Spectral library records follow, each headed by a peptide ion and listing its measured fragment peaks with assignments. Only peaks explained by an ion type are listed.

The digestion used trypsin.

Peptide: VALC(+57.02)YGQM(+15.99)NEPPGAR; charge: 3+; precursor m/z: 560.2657
284.201 61 b3
286.159 59 y3-NH3
303.184 56 y3
323.175 35 int PPGA
383.208 133 y4-NH3
400.236 336 y4
444.226 58 b4
480.263 100 y5-NH3
497.289 999 y5
608.304 63 y6-H2O
626.324 71 y6
740.373 111 y7
792.379 35 b7
823.410 40 y8-CH4SO
Posterior probability: 0.99